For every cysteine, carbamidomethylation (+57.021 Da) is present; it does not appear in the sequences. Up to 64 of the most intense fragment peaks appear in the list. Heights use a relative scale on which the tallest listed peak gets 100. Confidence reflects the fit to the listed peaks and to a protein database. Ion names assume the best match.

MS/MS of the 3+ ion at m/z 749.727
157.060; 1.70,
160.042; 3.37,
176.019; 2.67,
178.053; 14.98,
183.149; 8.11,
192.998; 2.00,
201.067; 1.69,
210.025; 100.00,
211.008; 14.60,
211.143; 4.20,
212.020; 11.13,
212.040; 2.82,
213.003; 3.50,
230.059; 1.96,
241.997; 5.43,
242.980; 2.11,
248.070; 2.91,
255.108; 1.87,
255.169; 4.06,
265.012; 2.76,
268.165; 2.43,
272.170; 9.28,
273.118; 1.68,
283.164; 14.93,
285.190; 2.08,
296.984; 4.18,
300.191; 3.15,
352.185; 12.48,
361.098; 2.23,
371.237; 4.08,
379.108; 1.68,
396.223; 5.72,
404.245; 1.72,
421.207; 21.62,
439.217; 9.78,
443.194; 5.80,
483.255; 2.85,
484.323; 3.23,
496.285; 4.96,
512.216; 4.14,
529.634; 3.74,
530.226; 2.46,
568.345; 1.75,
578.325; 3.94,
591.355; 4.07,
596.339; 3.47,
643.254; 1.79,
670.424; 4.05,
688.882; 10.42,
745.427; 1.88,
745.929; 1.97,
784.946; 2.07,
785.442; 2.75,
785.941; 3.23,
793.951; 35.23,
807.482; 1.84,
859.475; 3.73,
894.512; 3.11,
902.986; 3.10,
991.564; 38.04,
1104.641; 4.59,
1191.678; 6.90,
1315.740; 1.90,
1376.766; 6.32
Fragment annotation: none made
ID: no reliable match

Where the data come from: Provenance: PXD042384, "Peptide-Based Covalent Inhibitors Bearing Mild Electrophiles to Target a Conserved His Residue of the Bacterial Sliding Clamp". Organism(s): Escherichia coli. Protein digestion was performed with trypsin. Acquired on Q Exactive.